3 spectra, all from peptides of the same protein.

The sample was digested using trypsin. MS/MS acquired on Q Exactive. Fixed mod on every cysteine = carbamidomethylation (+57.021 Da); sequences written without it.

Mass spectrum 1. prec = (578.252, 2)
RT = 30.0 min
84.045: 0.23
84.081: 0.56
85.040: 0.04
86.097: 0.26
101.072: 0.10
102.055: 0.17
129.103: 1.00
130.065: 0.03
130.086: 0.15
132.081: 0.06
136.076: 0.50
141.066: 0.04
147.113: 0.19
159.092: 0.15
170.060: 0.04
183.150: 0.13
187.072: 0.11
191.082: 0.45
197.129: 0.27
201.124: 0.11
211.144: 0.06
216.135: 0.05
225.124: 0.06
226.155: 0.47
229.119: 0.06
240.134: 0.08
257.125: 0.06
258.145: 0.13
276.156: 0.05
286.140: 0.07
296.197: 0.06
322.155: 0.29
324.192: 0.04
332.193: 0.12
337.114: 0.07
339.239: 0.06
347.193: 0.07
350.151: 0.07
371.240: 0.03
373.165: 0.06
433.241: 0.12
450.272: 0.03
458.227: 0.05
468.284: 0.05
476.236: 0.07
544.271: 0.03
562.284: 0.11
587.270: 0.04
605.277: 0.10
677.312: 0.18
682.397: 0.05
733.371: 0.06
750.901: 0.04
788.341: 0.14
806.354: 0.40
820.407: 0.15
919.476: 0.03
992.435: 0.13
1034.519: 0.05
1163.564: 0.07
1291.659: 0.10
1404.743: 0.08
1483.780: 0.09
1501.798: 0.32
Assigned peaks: 147.113 -> y1 +K, 332.193 -> y3 +GQ, 433.241 -> y4 +T, 562.284 -> y5 +E, 677.312 -> y6 +D, 806.354 -> y7 +E, 992.435 -> y8 +W, 350.151 -> b2 +YW, 129.103 -> y1-18, 130.086 -> y1-17, 258.145 -> y2-17, 544.271 -> y5-18, 788.341 -> y7-18, 322.155 -> a2, 84.045 -> Imm-E-18, 84.081 -> Imm-K-17, 101.072 -> Imm-Q, 102.055 -> Imm-E, 136.076 -> Imm-Y, 159.092 -> Imm-W
Rank 1: YWEDETGQK, probability 0.99

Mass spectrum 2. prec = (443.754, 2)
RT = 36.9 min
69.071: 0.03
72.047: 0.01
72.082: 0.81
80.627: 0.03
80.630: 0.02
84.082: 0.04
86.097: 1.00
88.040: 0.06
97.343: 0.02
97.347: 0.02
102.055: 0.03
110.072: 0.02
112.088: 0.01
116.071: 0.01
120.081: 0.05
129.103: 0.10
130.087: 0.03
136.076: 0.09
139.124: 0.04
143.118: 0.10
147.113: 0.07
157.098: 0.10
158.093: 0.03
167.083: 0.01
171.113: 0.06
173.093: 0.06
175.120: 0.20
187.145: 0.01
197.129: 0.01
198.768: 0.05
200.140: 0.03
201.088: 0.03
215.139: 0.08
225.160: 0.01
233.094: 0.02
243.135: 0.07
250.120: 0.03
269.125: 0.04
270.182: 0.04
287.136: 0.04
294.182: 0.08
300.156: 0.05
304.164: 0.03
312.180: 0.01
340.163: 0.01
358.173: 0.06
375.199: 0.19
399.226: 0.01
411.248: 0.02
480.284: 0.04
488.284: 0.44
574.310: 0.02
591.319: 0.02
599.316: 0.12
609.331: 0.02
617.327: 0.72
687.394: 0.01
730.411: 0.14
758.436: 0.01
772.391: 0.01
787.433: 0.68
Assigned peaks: 175.120 -> y1 +R, 304.164 -> y2 +E, 375.199 -> y3 +A, 488.284 -> y4 +I, 617.327 -> y5 +E, 730.411 -> y6 +I, 787.433 -> y7 +G, 157.098 -> b2 +VG, 270.182 -> b3 +I, 399.226 -> b4 +E, 158.093 -> y1-17, 287.136 -> y2-17, 358.173 -> y3-17, 599.316 -> y5-18, 129.103 -> a2, 143.118 -> int GI-28, 171.113 -> int GI, 173.093 -> int AE-28, 201.088 -> int AE, 215.139 -> int IE-28, 243.135 -> int IE, 300.156 -> int GIE, 72.082 -> Imm-V, 86.097 -> Imm-L/I, 102.055 -> Imm-E, 112.088 -> Imm-R-17
Rank 1: VGIEIAER, probability 0.99

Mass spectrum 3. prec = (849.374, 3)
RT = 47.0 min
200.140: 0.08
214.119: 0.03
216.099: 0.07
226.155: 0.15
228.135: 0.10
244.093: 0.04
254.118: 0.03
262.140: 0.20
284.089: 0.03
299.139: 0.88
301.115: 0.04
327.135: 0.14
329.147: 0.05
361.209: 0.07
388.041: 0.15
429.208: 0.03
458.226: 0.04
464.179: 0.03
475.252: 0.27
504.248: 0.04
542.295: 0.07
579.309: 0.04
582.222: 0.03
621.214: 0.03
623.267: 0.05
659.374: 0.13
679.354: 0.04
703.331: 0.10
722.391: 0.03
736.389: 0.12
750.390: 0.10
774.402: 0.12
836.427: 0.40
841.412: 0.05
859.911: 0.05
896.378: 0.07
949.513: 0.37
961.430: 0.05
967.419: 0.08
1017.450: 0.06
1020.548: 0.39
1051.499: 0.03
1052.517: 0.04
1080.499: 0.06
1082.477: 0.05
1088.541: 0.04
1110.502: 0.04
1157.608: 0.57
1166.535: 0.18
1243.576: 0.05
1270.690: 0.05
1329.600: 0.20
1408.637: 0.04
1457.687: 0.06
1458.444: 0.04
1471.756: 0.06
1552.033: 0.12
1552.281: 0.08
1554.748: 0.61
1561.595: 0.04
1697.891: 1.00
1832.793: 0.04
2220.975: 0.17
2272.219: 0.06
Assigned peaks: 262.140 -> y2 +DK, 361.209 -> y3 +V, 475.252 -> y4 +N, 659.374 -> y6 +AI, 774.402 -> y7 +D, 1051.499 -> y9 +NY, 1166.535 -> y10 +D, 1329.600 -> y11 +Y, 1457.687 -> y12 +K, 1554.748 -> y13 +P, 1110.502 -> y19^2, 327.135 -> b2 +YY, 458.226 -> y4-17, 299.139 -> a2, 301.115 -> int GNE, 329.147 -> int NVD, 464.179 -> int YGNE, 504.248 -> int DYPK
Rank 1: YYGNESDYPKYDNYDAINVDK, probability 0.99
Likely also present: NISNIHAIGGGTEFLR [z=2] - 228.135 -> b2, 429.208 -> b4, 542.295 -> b5, 679.354 -> b6, 750.390 -> b7, 836.427 -> y8, 949.513 -> y9, 1020.548 -> y10, 1157.608 -> y11, 1270.690 -> y12

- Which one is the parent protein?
  Restriction endonuclease subunit M (FUT82_14570, A0AAE6IVJ0, Treponema phagedenis).

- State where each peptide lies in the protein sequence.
  YWEDETGQK (209-217), YYGNESDYPKYDNYDAINVDK (245-265), VGIEIAER (320-327).

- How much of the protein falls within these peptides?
  38 out of 392 residues (10%).